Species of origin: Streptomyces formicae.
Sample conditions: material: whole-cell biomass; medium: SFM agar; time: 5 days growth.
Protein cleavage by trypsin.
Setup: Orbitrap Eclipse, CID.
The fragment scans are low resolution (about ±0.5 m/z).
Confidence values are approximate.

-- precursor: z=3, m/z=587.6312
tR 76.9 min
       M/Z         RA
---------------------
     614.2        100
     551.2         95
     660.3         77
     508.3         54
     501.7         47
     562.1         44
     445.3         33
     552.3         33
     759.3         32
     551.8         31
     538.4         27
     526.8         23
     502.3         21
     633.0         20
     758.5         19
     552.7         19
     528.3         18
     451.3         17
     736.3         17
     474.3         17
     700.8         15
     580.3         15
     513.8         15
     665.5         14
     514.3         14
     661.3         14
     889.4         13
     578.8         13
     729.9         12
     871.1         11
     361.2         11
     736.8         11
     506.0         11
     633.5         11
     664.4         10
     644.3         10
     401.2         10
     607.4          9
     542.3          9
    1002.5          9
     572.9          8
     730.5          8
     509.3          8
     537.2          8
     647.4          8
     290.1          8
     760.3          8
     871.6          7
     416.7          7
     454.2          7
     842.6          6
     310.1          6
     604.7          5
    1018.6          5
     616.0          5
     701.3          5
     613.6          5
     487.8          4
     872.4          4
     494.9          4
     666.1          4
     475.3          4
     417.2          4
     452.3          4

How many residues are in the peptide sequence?
13 amino acid residues.

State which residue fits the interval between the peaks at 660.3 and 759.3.
The two peaks differ by 99.0; this matches valine (V), residue mass 99.1.

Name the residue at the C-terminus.
R, arginine.

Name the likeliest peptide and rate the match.
  (tmtpro)-DC(cam)PPDLVADLADR (prob. 0.99)

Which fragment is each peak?
y2: 290.1
y3: 361.2
b5 2+: 445.3
y4: 474.3
y4 13C: 475.3
b6 2+: 501.7
b7 2+: 551.2
b2: 580.3
b9 2+: 644.3
y6: 660.3
y6 13C: 661.3
b10 2+: 700.8
b11 2+: 736.3
y7: 759.3
y7 13C: 760.3
b5: 889.4
b6: 1002.5

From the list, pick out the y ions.
y2, y3, y4, y6 and y7.